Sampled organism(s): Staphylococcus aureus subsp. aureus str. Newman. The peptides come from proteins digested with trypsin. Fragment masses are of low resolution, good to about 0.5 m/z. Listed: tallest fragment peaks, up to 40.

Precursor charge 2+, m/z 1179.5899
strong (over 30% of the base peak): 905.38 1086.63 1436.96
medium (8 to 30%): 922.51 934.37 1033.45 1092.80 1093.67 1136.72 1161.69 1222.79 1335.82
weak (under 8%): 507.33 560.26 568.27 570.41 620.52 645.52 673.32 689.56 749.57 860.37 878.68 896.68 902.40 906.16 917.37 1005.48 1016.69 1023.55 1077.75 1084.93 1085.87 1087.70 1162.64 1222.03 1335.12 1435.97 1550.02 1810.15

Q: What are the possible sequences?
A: GDFNDPYITLK[Label:13C(6)15N(2)]PEYEAAQIR[Label:13C(6)15N(4)]
Conf.: 99%

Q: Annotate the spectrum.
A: 568.27 y5 | 860.37 y7 | 905.38 b8-NH3 or y15++ | 922.51 b8 | 1005.48 b9-H2O | 1023.55 b9 | 1086.63 y9 | 1087.70 y9 iso1 | 1093.67 y18++ | 1136.72 b10 | 1222.79 y10 | 1335.82 y11 | 1436.96 y12 | 1550.02 y13 | 1810.15 y15

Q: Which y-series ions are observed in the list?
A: y5, y7, y9, y10, y11, y12, y13, y15 and y18.

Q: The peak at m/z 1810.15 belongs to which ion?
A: The ion observed at m/z 1810.15 is y15. It represents the last 15 residues (PYITLKPEYEAAQIR), charge 1+.